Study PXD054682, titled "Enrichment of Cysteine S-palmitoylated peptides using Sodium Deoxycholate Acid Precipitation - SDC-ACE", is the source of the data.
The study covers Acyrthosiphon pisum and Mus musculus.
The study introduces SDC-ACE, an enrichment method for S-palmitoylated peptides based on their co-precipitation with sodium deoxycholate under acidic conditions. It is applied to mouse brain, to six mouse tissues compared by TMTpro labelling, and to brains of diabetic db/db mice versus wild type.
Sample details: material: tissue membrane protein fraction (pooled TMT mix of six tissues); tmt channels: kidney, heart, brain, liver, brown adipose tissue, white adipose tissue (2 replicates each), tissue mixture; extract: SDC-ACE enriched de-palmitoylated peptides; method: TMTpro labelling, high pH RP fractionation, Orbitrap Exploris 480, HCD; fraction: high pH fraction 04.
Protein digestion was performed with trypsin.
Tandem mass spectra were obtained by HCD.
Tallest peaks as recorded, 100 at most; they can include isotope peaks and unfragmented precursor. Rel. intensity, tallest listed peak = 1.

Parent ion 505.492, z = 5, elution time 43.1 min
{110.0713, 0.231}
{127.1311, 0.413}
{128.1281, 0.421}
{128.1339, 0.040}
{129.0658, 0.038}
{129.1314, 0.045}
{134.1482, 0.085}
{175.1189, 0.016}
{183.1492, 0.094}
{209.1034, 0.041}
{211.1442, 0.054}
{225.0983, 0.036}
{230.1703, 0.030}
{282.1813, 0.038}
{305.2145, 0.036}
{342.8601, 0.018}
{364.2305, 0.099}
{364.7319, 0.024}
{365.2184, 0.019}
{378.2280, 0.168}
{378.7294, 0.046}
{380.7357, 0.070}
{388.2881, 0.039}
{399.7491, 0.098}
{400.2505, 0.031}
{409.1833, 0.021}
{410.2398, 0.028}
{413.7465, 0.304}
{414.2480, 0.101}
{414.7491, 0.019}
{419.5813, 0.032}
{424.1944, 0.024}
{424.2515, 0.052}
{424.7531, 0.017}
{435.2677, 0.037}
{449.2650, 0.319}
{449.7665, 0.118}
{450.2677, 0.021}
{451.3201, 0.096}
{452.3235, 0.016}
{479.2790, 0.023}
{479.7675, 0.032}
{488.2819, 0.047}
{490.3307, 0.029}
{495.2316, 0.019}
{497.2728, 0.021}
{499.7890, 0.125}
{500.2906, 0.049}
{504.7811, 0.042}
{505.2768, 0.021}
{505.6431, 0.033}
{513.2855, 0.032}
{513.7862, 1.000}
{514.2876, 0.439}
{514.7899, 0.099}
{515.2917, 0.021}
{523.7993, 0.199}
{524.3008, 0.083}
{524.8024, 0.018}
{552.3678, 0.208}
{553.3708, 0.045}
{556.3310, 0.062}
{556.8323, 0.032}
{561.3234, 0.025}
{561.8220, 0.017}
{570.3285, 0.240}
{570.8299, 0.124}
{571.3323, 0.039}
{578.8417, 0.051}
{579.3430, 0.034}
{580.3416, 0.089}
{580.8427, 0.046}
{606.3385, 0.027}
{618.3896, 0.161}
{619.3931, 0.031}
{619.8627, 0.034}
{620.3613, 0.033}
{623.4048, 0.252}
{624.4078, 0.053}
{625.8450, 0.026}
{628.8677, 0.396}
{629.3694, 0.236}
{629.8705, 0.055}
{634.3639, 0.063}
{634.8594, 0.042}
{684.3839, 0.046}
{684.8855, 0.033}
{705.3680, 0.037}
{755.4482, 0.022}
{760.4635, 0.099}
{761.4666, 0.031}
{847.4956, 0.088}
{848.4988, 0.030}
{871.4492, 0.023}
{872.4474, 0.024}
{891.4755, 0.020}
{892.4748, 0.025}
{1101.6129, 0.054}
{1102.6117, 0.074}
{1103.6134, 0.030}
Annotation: H immonium (110.0713), reporter (127.1311), reporter (128.1281), reporter (128.1339), reporter (129.1314), reporter (134.1482), internal PL-CO (183.1492), internal HA (209.1034), internal PL (211.1442), internal SH (225.0983), internal PLA (282.1813), intact tag (305.2145), b7+++ (342.8601), b4++ (378.2280), b4++ isotope (378.7294), y4++ (380.7357), internal HAAE (409.1833), internal QPLA (410.2398), b5++ (413.7465), b5++ isotope (414.2480), b5++ 2nd isotope (414.7491), y9+++ (419.5813), internal AQSH (424.1944), y5++ (424.2515), y5++ isotope (424.7531), b6++ (449.2650), b6++ isotope (449.7665), b6++ 2nd isotope (450.2677), y1 (451.3201), y1 isotope (452.3235), y6-H2O++ (479.2790), y6-NH3++ (479.7675), y6++ (488.2819), b2 (490.3307), internal PLAQS (497.2728), b7++ (513.7862), b7++ isotope (514.2876), b7++ 2nd isotope (514.7899), b7++ 3rd isotope (515.2917), y7++ (523.7993), y7++ isotope (524.3008), y7++ 2nd isotope (524.8024), y2 (552.3678), y2 isotope (553.3708), b8-H2O++ (561.3234), b8-H2O++ isotope (561.8220), b8++ (570.3285), b8++ isotope (570.8299), b8++ 2nd isotope (571.3323), y8++ (580.3416), y8++ isotope (580.8427), b3 (618.3896), b3 isotope (619.3931), y9-H2O++ (619.8627), y9-H2O++ isotope (620.3613), y3 (623.4048), y3 isotope (624.4078), b9-NH3++ (625.8450), y9++ (628.8677), y9++ isotope (629.3694), y9++ 2nd isotope (629.8705), b9++ (634.3639), y10-NH3++ (684.3839), y10-NH3++ isotope (684.8855), b4 (755.4482), y4 (760.4635), y4 isotope (761.4666), y5 (847.4956), y5 isotope (848.4988)
Peptide: K[TMTpro]GQHAAEIQPLAQSHATK[TMTpro]
How sure: 80%
Also possible: [TMTpro]-KGQHAAEIQPLAQSHATK[TMTpro] 20%